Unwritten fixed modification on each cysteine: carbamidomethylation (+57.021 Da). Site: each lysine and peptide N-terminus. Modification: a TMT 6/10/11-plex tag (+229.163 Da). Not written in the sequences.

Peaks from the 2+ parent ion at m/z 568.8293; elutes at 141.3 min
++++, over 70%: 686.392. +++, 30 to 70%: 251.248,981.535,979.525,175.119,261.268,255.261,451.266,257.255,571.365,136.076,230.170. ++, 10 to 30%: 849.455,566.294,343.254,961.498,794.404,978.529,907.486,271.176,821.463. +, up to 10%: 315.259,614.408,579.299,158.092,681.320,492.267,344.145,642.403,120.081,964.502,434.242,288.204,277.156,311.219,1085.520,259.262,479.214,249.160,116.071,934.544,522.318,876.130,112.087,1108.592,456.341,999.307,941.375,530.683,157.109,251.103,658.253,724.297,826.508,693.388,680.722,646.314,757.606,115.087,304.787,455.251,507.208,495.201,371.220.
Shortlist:
- LLDDYLR: almost certain
Molecular formula: C49[13C]4H86N11[15N]O15
Calculated monoisotopic mass: 1135.6440 Da
Bonds covered: 6 of 6
Observed mass: 1135.644 Da
Fragment annotation:
b4: 686.392
y1: 175.119
y3: 451.266
b3: 571.365
immonium Y: 136.076
whole tag: 230.170
b5: 849.455
y4: 566.294
b1: 343.254
y6: 794.404
y2-NH3: 271.176
a5: 821.463
a1: 315.259
y1-NH3: 158.092
y5: 681.320
internal LDD: 344.145
y3-NH3: 434.242
y2: 288.204
internal YL: 277.156
internal YL-CO: 249.160
immonium R-NH3: 112.087
b2: 456.341
y1-H2O: 157.109
internal LDDY: 507.208

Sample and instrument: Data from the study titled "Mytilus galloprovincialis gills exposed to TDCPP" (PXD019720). In terms of species, the sample is from Mytilus galloprovincialis. The sample: run type: fraction series; material: gills; mixed conditions: control, solvent control (acetone) and TDCPP 10 µg/L at 7 and 28 days; extract: high pH reversed-phase peptide fraction; fraction: fraction 4. Digestion of the proteins employed trypsin. Analysis was carried out on LTQ Orbitrap Elite.